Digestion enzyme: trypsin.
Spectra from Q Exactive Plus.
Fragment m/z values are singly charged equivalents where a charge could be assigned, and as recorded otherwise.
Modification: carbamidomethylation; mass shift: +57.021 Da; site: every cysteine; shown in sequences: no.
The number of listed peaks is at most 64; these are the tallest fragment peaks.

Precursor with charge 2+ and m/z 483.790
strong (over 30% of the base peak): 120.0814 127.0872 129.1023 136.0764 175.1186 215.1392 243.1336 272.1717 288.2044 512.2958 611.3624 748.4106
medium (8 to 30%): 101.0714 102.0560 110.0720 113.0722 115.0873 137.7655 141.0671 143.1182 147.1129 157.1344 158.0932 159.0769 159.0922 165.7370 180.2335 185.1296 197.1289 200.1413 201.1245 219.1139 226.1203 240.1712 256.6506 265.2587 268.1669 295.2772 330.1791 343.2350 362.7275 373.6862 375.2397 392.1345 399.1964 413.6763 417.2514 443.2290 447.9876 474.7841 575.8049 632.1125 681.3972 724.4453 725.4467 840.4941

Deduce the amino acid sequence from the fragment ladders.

The precursor, m/z 483.790 with charge state 2+, has neutral mass 965.565 Da.

The y-ion series, read from the C-terminus, with a start of 19.018 (water plus a proton):
y1 175.1186: +156.1008 = R
y2 288.2044: +113.0858 = L/I
y3 375.2397: +87.0353 = S
y4 512.2958: +137.0561 = H
y5 611.3624: +99.0666 = V
y6 724.4453: +113.0829 = L/I
From the final y ion to the full peptide (MH+): 242.13 = maybe E + L/I, or K + N; order not shown

These steps get as far as (242.13 Da)LVHSLR, leaving the gaps open. Mass does not tell L from I, so L stands for either.

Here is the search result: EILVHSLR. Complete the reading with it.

242.13 Da is EI, whose residues add up to 242.127.
The whole peptide comes to 965.566 Da, against 965.565 measured.

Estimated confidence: very high, 99%
Peak labels:
512.2958 → y4
175.1186 → y1
215.1392 → a2
288.2044 → y2
611.3624 → y5
243.1336 → b2
474.7841 → parent-H2O 2+
110.0720 → immonium H
158.0932 → y1-NH3
724.4453 → y6
256.6506 → y4 2+
362.7275 → y6 2+
375.2397 → y3
201.1245 → internal SL
102.0560 → a1